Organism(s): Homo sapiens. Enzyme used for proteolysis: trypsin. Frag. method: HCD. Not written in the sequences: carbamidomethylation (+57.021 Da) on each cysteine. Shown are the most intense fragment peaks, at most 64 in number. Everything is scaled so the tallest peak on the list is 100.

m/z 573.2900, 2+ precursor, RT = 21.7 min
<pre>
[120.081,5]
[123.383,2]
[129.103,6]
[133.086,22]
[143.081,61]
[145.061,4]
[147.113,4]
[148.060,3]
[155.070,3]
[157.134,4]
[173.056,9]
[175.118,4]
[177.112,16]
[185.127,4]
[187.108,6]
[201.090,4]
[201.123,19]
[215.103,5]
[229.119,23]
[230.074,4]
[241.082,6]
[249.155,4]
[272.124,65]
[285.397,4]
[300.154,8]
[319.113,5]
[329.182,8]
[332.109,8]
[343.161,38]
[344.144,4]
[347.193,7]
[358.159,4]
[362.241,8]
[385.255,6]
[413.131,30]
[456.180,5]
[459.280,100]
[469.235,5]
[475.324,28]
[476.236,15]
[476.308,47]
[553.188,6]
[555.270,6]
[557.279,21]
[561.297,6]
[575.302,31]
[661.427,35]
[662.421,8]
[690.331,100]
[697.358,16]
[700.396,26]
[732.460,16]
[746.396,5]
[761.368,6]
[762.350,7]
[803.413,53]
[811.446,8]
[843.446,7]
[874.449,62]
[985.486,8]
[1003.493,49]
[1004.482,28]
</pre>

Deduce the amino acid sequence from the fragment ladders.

The precursor m/z of 573.2900 at charge 2+ translates to a neutral mass of 1144.565 Da.

y series from the C-terminal end, starting value H2O + H+ (19.018):
y1 147.113: +128.095 = K
y3 347.193: +200.080 = possibly A + E (order not shown)
y4 476.236: +129.043 = E
y5 575.302: +99.066 = V
y6 690.331: +115.029 = D
y7 803.413: +113.082 = L/I
y8 874.449: +71.036 = A
y9 1003.493: +129.044 = E
Delta (MH+ - last y): 142.08 = a gap consistent with A + A

Reading the b ions from the N-terminus, with a proton (1.007) as the start:
b ion 143.081: +142.074 = a gap consistent with A + A
b ion 272.124: +129.043 = E
b ion 343.161: +71.037 = A

Together the steps give (142.074 Da)EALDVE(200.080 Da)K, with each open stretch written as its mass. I and L are not distinguished.

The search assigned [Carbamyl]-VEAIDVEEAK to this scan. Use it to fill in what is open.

[Carbamyl]-V accounts for the 142.074 gap (calc. 142.074).
EA accounts for the 200.080 gap (calc. 200.080).
The peptide's calculated mass is 1144.561 Da.

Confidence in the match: 99%
Peak identities: y1 at 147.11; y3 at 347.19; y4 at 476.24; y5 at 575.30; y6 at 690.33; y7 at 803.41; y8 at 874.45; y9 at 1003.49; b1 at 143.08; b2 at 272.12; b3 at 343.16; y1-H2O at 129.10; y2-NH3 at 201.12; y3-H2O at 329.18; y9-H2O at 985.49; int(AI-CO) at 157.13; int(AI) at 185.13; int(DV-CO) at 187.11; int(DV) at 215.10; int(ID) at 229.12; int(AID) at 300.15; int(DVE) at 344.14; int(VEE) at 358.16